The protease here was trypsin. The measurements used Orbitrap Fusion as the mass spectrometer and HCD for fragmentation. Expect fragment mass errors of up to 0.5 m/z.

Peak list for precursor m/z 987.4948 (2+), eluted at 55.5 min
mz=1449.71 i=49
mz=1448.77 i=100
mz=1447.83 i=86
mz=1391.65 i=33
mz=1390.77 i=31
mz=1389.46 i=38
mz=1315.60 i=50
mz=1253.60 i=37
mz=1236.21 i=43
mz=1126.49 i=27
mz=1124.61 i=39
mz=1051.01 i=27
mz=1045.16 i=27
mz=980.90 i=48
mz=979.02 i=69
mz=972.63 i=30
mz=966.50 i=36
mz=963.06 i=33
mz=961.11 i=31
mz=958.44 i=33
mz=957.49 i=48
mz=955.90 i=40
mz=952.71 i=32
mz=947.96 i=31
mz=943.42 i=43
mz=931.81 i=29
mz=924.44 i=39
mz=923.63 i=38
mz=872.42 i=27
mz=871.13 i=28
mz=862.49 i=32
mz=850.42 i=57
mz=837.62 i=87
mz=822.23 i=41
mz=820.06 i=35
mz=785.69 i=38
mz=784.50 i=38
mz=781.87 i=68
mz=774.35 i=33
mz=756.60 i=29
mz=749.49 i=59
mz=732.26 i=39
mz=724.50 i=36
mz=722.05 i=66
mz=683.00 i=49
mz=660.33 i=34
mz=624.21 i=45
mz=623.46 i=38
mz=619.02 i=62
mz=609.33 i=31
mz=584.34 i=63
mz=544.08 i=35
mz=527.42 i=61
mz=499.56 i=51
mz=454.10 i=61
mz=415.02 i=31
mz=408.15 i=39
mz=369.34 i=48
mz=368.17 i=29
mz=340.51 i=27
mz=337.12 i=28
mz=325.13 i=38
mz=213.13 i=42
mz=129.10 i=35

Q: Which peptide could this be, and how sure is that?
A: KGDILGHEFMGEVVETGR [very high, 99%]

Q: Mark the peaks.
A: 837.62 y15²⁺ | 1447.83 y13 | 584.34 b6 | 527.42 b5 | 850.42 b8 | 1124.61 y10 | 923.63 y17²⁺ | 1253.60 y11 | 724.50 y13²⁺ | 660.33 y6 | 1391.65 y12 isotope | 1390.77 y12

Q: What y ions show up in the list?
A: y6, y10, y11, y12, y13, y15 and y17.